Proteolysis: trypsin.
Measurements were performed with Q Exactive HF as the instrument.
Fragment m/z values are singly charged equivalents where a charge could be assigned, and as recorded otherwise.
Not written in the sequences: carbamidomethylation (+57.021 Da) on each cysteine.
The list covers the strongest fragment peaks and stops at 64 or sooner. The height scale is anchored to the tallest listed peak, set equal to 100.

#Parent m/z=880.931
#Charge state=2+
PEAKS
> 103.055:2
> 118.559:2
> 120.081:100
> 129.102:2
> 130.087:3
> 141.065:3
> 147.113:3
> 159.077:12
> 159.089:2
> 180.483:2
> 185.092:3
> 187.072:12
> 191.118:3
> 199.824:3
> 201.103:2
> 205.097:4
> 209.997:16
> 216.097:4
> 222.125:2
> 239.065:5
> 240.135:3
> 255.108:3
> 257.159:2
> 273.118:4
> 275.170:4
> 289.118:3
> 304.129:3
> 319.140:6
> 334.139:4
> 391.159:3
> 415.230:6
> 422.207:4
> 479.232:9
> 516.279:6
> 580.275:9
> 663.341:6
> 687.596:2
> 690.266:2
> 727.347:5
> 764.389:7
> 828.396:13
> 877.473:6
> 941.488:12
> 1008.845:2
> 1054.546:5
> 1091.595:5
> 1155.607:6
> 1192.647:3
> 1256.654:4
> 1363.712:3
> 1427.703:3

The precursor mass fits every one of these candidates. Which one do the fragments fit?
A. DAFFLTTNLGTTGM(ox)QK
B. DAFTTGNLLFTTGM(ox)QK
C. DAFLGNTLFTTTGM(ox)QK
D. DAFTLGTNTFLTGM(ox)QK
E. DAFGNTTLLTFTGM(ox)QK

Choice E, DAFGNTTLLTFTGM(ox)QK.

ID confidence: confident, 99%
Annotated peaks: 147.113 is y1; 275.170 is y2; 422.207 is y3; 479.232 is y4; 580.275 is y5; 727.347 is y6; 828.396 is y7; 941.488 is y8; 1054.546 is y9; 1155.607 is y10; 1256.654 is y11; 1427.703 is y13; 187.072 is b2; 334.139 is b3; 391.159 is b4; 129.102 is y1-H2O; 130.087 is y1-NH3; 257.159 is y2-H2O; 415.230 is y4-CH4SO; 516.279 is y5-CH4SO; 663.341 is y6-CH4SO; 764.389 is y7-CH4SO; 877.473 is y8-CH4SO; 1363.712 is y13-CH4SO; 690.266 is b7-NH3; 159.077 is a2; 205.097 is int(FG); 216.097 is int(NT); 255.108 is int(GNT-H2O); 273.118 is int(GNT); 319.140 is int(FGN); 120.081 is immonium F